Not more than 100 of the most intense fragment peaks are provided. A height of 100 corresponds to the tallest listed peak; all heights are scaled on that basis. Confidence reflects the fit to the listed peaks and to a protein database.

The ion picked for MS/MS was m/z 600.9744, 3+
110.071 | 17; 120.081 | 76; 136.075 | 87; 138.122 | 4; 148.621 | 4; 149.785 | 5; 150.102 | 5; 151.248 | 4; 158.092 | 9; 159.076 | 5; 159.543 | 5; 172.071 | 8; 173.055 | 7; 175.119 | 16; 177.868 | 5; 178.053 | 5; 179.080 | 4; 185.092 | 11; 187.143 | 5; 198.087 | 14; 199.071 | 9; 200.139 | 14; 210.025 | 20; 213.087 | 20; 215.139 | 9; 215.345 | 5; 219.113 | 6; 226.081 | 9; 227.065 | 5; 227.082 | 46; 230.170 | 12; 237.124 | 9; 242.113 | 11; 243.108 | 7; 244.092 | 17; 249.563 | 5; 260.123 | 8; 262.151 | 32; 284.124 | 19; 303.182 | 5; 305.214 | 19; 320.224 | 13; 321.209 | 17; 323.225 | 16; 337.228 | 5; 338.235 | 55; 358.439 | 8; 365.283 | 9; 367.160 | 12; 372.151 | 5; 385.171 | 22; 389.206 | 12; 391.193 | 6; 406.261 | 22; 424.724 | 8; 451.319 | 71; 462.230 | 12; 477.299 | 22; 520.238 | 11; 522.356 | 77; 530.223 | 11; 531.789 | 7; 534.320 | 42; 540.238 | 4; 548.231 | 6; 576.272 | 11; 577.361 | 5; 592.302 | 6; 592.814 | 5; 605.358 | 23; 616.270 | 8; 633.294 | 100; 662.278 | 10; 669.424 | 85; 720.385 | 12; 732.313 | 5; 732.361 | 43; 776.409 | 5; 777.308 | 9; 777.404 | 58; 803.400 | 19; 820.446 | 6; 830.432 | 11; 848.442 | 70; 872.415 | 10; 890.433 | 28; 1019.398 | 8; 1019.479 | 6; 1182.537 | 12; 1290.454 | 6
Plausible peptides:
1) PDATYDNQNIFAK(+304.21)	very strong
Chemical formula: C74[13C]7H122N18[15N]2O26 | Precursor mass error: -0.1 ppm | Explained intensity: 34% | Bond coverage: 9 of 12 | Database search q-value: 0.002 | Neutral mass: 1799.901 Da | Residues whose order the peaks leave open: P1-D2, D6-N7, Q8-N9
Peak assignments: 120.081 Imm-F, 136.075 Imm-Y, 185.092 a2, 213.087 b2, 284.124 b3, 305.214 tag ion, 367.160 b4-H2O, 385.171 b4, 451.319 y1, 520.238 a5, 522.356 y2, 530.223 b5-H2O, 548.231 b5, 669.424 y3, 777.308 b7, 1019.398 b9

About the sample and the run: Enzyme: trypsin. MS used: Orbitrap Exploris 480. Processing: isotope clusters collapsed and converted to charge 1; other peaks left as measured.